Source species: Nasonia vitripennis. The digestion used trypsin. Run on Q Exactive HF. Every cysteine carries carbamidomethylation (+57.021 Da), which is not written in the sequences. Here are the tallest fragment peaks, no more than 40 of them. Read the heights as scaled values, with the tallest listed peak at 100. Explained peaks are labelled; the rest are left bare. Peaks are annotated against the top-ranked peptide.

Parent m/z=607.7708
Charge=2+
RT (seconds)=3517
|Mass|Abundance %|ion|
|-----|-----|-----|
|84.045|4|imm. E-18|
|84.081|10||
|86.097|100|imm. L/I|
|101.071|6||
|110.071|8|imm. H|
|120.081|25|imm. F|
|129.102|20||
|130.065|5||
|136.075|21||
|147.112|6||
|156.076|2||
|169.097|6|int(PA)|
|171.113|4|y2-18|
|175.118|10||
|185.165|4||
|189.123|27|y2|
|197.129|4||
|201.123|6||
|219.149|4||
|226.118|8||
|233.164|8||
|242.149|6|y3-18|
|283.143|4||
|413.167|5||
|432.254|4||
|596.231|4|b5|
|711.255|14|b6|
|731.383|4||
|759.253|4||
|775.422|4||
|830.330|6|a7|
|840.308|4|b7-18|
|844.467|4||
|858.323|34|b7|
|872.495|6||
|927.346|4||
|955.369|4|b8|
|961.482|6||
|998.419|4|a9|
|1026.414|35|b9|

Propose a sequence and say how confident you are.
{"VDDEHDFPALG": 0.99}

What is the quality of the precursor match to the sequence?
Taking 607.7698 as the calculated m/z, the error equals +1.6 ppm.

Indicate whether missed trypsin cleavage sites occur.
Zero.

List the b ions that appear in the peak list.
b5, b6, b7, b8 and b9.